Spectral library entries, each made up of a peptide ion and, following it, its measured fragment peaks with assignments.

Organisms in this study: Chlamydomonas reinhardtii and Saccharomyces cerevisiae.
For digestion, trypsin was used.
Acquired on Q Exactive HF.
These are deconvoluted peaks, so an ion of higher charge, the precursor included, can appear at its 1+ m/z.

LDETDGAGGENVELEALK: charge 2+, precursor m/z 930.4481
129.102, 276 [y1-H2O+]
130.086, 98 [y1-NH3+]
134.994, 152
136.077, 124
147.114, 208 [y1+]
153.004, 75
157.134, 111
175.120, 215
178.053, 344
183.114, 101
185.129, 107
201.125, 114 [a2+]
210.026, 485
225.370, 109
229.119, 272 [b2+]
233.166, 80
242.150, 75
245.077, 111
260.197, 114 [y2+]
331.236, 76 [y3+]
339.167, 107
428.287, 167
452.251, 100
460.277, 112 [y4+]
573.356, 110 [y5+]
702.406, 124 [y6+]
772.429, 87
806.403, 105
869.555, 317
877.467, 120
915.517, 171 [y8+]
1032.583, 396
1101.582, 137 [y10+]
1110.595, 107
1158.601, 702 [y11+]
1229.617, 92
1286.652, 240 [y13+]
1315.762, 244
1401.680, 206 [y14+]
1482.865, 1000
Estimated confidence: firm

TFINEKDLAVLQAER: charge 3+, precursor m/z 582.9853
129.102, 553
134.993, 205
136.076, 153
147.113, 208
173.129, 296
175.119, 452 [y1+]
178.053, 217
185.165, 214
197.129, 115
201.124, 669 [internal-DL-CO]
210.026, 204
215.140, 415
221.129, 883 [a2+]
227.104, 194
229.118, 445 [internal-DL]
233.165, 379 [internal-FI-CO]
243.133, 224
244.093, 140 [internal-NE]
249.124, 345 [b2+]
261.159, 170 [internal-FI]
357.174, 126
375.199, 338 [y3+]
503.258, 623 [y4+]
616.341, 1000 [y5+]
661.354, 157
715.406, 489 [y6+]
774.434, 161
776.413, 121
786.447, 364 [y7+]
848.417, 118 [b7+]
899.530, 354 [y8+]
905.475, 296
1014.555, 167 [y9+]
1032.538, 181 [b9+]
1101.641, 334
1229.747, 149
1568.917, 942
1742.981, 158
1747.014, 121
1857.015, 149
Estimated confidence: firm

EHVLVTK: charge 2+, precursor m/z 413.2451
60.045, 200
70.066, 263
72.081, 666 [imm V]
74.061, 180 [imm T]
84.045, 162 [imm E-H2O]
84.081, 623 [imm K-NH3]
86.097, 221 [imm L/I]
102.055, 177 [a1+]
110.072, 275 [imm H]
124.039, 182
129.102, 1000 [y1-H2O+]
130.086, 456 [y1-NH3+]
136.076, 365
143.118, 428
147.076, 158
147.113, 739 [y1+]
171.113, 137
175.072, 114
175.119, 228
213.160, 185 [internal-VL]
221.104, 420
223.108, 521
230.150, 198 [y2-H2O+]
248.160, 587 [y2+]
249.098, 944 [b2-H2O+]
267.109, 510 [b2+]
347.228, 227 [y3+]
348.166, 509 [b3-H2O+]
366.177, 304 [b3+]
433.257, 90
460.314, 259 [y4+]
461.251, 269 [b4-H2O+]
479.262, 108 [b4+]
559.382, 211 [y5+]
577.283, 117
696.440, 419 [y6+]
807.473, 323
825.463, 105
966.436, 256
1065.506, 326
Estimated confidence: firm